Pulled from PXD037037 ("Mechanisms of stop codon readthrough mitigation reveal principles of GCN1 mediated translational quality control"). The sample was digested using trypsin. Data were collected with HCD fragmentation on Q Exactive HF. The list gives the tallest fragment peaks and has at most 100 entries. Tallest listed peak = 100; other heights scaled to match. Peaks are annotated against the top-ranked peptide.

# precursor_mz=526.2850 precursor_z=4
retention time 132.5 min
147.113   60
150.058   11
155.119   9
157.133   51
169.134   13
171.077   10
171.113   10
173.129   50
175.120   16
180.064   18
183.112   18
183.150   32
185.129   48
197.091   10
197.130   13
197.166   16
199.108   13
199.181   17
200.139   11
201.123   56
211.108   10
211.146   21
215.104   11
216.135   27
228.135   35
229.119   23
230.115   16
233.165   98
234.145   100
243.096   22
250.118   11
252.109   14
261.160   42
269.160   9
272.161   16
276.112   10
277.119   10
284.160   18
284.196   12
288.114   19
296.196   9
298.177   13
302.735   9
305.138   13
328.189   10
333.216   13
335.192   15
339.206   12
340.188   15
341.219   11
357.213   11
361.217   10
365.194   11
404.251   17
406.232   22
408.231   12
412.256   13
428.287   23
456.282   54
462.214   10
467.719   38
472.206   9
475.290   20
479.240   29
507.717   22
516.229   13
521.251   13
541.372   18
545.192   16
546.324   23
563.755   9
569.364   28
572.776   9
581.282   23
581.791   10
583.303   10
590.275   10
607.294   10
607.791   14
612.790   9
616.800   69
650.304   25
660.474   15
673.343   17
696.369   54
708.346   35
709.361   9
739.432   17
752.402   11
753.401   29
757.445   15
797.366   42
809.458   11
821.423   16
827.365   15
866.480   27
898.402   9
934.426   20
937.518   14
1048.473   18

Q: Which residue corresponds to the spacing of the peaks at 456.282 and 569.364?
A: The gap equals 113.082 and corresponds to leucine or isoleucine (L/I), which has a residue mass of 113.084.

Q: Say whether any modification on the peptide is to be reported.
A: Negative.

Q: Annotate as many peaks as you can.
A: 147.113 (y1 +K) | 234.145 (y2 +S) | 335.192 (y3 +T) | 406.232 (y4 +A) | 521.251 (y5 +D) | 650.304 (y6 +E) | 797.366 (y7 +F) | 934.426 (y8 +H) | 467.719 (y8++) | 1048.473 (y9 +N) | 581.282 (y10++ +L) | 616.800 (y11++ +A) | 673.343 (y12++ +I) | 357.213 (b3 +KID) | 456.282 (b4 +V) | 569.364 (b5 +L) | 757.445 (b7 +TS) | 216.135 (y2-H2O) | 516.229 (y9-NH3++) | 607.791 (y11-H2O++) | 708.346 (y13-NH3++) | 339.206 (b3-H2O) | 340.188 (b3-NH3) | 739.432 (b7-H2O) | 428.287 (a4) | 541.372 (a5) | 272.161 (internal SIA) | 328.189 (internal IDV) | 365.194 (internal LNH) | 412.256 (internal IALN)

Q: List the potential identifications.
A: KIDVLTSIALNHFEDATSK (prob. 99%)